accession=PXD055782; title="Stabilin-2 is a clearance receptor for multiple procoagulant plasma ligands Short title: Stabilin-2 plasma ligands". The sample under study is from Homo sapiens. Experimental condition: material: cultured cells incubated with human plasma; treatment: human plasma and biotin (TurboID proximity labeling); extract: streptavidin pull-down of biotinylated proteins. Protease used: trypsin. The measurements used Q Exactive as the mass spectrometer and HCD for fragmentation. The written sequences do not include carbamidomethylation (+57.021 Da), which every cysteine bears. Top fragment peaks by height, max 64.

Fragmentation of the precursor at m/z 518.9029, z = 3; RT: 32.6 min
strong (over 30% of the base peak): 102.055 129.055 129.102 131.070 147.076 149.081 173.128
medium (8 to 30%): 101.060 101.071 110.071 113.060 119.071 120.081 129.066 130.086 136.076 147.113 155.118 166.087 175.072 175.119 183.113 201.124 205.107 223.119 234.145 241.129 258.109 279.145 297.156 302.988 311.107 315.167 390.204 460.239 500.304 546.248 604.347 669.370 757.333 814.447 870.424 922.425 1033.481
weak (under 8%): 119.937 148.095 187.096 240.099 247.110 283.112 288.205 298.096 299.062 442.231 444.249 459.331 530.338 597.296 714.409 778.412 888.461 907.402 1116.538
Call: SSTVM(ox)YICHPESK - 99%
Modified residues: oxidation on M5
Theoretical neutral mass: 1553.6854 Da
Mass error: +0.9 ppm
Bonds covered: 8 of 12
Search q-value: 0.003
Order taken from the database: T3-M5, P10-E11
Labelled peaks: {"102.055": "imm. E", "110.071": "imm. H", "129.102": "y1-H2O", "130.086": "y1-NH3", "136.076": "imm. Y", "147.076": "a2", "147.113": "y1", "175.072": "b2", "234.145": "y2", "258.109": "b3-H2O", "442.231": "y4-H2O", "460.239": "y4", "597.296": "y5", "757.333": "y6", "870.424": "y7", "1033.481": "y8"}